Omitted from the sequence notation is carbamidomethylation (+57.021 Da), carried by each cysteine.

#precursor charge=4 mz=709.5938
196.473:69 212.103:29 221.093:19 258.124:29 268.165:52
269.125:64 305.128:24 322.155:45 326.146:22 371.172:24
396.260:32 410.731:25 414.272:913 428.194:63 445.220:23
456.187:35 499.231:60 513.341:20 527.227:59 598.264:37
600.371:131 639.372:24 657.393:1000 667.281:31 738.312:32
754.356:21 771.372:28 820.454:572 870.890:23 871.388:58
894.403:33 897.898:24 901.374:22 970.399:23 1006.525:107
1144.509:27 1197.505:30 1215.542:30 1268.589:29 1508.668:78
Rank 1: GPNGFAAGVAAQHSQDYSAWYGSVPGLK
Assignment confidence: 90%
Modified residues: none
Chemical formula: C128H183N35O39
Calculated monoisotopic mass: 2834.3412 Da
Share of listed intensity explained: 83%
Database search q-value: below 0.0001
Protein match: Pyruvate dehydrogenase E1 component subunit beta (SMACR_01215, A0A8S8ZN94)
Location: 165-192
Species: Sordaria macrospora
What each peak is: 657.39 (y7); 414.27 (y4); 820.45 (y8); 600.37 (y6); 1006.53 (y9); 269.13 (b3); 527.23 (b6-NH3); 871.39 (b18-NH3++); 268.17 (int(PGL)); 598.26 (b7-NH3); 456.19 (b5-NH3); 396.26 (y4-H2O); 258.12 (int(AW)); 212.10 (int(PN)); 771.37 (b9); 410.73 (y8++); 870.89 (b18-H2O++); 326.15 (b4); 754.36 (b9-NH3); 513.34 (y5); 221.09 (int(YG))

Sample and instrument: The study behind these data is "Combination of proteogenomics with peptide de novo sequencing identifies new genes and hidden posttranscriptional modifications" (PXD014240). The material is from Sordaria macrospora. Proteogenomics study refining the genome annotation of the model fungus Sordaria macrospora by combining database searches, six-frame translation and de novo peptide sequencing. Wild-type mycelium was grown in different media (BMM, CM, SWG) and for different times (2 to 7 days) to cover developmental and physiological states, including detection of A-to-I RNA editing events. Experimental condition: strain: R19027 (wild type); genotype: wild type; genome: PRJNA391581; material: mycelium; time: 7 days; medium: BMM liquid medium; method: trypsin digestion, pH 8. Proteins were cut into peptides with trypsin.